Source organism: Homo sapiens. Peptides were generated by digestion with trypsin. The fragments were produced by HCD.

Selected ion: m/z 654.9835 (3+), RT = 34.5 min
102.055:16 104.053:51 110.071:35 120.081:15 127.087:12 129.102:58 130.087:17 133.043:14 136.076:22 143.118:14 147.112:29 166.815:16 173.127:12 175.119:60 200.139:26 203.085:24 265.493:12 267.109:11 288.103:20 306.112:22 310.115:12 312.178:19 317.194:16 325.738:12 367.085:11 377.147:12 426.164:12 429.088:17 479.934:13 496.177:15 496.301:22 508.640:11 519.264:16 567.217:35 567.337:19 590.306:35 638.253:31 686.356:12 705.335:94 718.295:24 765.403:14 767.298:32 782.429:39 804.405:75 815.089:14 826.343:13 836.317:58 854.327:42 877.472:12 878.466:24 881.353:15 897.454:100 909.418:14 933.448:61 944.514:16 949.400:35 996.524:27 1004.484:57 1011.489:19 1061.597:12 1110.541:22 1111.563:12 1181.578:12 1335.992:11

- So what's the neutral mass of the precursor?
  Taking the proton mass 1.00728 off the m/z and then multiplying by 3 gives 1961.929 Da.

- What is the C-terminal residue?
  R, that is, arginine.

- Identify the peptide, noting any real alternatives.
  [Carbamyl]-EHDAAAESLVDQSAALHR, secure

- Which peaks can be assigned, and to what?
  897.454 [y8]; 175.119 [y1]; 836.317 [b8-H2O]; 854.327 [b8]; 782.429 [y7]; 567.217 [b5]; 110.071 [immonium H]; 590.306 [y11-NH3++]; 949.400 [b9-H2O]; 767.298 [b7]; 638.253 [b6]; 996.524 [y9]; 496.301 [y4]; 312.178 [y2]; 567.337 [y5]; 102.055 [immonium E]; 496.177 [b4]; 765.403 [y7-NH3]; 310.115 [b2]

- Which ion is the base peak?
  That peak, m/z 897.454, is y8: the last 8 residues (DQSAALHR), charge 1+.

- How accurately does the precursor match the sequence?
  m/z (calc) = 654.9803; error = +4.9 ppm.